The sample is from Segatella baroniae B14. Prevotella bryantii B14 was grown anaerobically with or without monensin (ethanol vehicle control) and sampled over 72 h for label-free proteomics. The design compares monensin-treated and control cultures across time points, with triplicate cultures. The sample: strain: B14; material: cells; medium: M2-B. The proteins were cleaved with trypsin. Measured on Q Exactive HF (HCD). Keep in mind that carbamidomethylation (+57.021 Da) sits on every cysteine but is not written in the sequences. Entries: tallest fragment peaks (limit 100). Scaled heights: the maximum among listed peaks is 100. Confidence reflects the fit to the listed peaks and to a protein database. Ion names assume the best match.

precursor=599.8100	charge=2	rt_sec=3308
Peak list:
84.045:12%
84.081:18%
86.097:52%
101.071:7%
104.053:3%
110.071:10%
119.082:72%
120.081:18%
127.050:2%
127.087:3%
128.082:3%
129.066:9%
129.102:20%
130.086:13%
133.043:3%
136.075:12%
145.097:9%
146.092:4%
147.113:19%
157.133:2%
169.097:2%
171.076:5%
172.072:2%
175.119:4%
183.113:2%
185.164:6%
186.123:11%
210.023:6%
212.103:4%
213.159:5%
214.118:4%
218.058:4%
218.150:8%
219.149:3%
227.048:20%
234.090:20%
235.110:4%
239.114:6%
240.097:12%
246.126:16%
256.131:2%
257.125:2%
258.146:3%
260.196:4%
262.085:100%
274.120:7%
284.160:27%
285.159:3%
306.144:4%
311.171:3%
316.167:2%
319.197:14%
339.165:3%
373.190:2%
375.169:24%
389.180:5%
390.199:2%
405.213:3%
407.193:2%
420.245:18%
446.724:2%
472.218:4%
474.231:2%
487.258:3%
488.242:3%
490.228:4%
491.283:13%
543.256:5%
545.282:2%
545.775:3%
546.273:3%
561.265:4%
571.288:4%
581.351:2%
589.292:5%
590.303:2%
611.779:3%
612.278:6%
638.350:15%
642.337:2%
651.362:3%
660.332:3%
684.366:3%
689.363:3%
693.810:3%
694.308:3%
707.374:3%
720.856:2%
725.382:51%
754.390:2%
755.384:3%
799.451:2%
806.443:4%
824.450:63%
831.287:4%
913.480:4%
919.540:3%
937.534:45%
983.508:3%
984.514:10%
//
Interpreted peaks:
262.085: b2
824.450: y8
86.097: imm(L/I)
725.382: y7
937.534: y9
375.169: b3
234.090: a2
129.102: y1-H2O
147.113: y1
84.081: imm(K-NH3)
120.081: imm(F)
420.245: y4
246.126: internal CI-CO
638.350: y6
319.197: y3
130.086: y1-NH3
491.283: y5
218.150: y2
274.120: internal CI
185.164: internal IV-CO
543.256: b5-H2O
213.159: internal IV
806.443: y8-H2O
561.265: b5
306.144: internal SFA
707.374: y7-H2O
405.213: internal VSFA
133.043: imm(C(cam))
407.193: internal SFAT
373.190: internal CIV
Interpretation: TCIVSFATTAK
Confidence: confident
PTMs: only the fixed ones
Intensity explained: 59%
Cleavages seen: 9 of 10
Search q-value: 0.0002
From protein: Uncharacterized protein (PBR_2029, D8DWJ5)
Position in protein: 73-83
Organism: Segatella baroniae
Precursor neutral mass: 1197.605 Da
Stretches of unproven order: T1-C2